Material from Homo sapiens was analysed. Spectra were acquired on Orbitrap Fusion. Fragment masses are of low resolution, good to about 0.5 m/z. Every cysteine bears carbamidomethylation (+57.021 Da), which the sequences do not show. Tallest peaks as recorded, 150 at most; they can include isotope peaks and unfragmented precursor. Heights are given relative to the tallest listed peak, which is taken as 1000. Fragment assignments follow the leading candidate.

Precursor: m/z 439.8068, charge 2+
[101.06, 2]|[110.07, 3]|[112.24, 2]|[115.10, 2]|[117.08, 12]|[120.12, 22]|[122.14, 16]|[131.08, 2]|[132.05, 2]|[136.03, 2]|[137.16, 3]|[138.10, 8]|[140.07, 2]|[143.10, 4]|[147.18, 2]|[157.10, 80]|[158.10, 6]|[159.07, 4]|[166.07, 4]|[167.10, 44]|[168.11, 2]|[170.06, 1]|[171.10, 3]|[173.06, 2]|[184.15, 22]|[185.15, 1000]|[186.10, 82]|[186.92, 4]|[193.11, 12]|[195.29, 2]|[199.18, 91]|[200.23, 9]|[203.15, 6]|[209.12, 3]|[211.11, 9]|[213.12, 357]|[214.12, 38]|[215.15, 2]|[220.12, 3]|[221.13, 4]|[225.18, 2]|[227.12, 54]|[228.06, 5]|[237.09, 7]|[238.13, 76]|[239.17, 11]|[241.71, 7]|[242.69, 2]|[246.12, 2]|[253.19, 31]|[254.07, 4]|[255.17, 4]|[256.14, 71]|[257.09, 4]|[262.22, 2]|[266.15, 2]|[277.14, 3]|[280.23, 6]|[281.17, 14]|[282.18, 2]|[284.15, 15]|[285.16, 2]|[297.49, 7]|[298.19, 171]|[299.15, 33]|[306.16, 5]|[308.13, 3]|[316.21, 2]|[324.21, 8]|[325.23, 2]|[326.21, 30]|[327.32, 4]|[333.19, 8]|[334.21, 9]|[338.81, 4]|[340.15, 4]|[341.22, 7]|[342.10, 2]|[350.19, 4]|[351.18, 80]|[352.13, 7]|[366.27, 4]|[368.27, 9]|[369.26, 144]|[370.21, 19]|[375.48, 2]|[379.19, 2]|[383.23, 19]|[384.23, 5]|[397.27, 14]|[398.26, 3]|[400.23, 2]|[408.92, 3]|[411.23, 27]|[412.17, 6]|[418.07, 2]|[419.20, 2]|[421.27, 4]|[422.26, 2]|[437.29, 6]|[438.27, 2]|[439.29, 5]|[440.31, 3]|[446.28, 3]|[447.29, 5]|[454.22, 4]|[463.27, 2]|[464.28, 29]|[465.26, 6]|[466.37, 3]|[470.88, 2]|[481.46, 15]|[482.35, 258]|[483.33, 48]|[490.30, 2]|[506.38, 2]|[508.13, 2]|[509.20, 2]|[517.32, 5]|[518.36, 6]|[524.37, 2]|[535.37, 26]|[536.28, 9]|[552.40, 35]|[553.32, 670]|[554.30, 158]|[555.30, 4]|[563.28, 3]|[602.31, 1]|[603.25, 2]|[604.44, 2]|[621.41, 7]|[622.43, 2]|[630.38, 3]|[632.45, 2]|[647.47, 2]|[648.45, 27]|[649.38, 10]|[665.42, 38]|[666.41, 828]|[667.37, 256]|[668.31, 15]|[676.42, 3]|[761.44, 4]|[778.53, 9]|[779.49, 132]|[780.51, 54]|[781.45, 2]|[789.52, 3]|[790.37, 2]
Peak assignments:
ion	m/z
y2 +AR(+10)	256.14
y3 +L	369.26
y4 +L	482.35
y5 +A	553.32
y6 +I	666.41
y7 +L	779.49
b2 +VL	213.12
b3 +I	326.21
y1-H2O	167.10
y2-H2O	238.13
y3-H2O	351.18
y4-H2O	464.28
y5-H2O	535.37
y6-H2O	648.45
a3	298.19
a2 or y1	185.15
y3-H2O+i	352.13
y3+i	370.21
y4-H2O+i	465.26
y4+i	483.33
y5-H2O+i	536.28
y5+i	554.30
y6-H2O+i	649.38
y6+i	667.37
y7+i	780.51
Possible identities: {"VLIALLAR(+10)": "99%"}
Modifications: a heavy SILAC label on R8 | Chemical formula: C35[13C]6H77N7[15N]4O9 | Calculated monoisotopic mass: 877.5988 Da | Error: +0.2 ppm | Share of listed intensity explained: 81% | Protein match: Procollagen galactosyltransferase 1 (COLGALT1, Q8NBJ5) | Position in protein: 54-61 | Species: Homo sapiens | Stretches of unproven order: A7-R8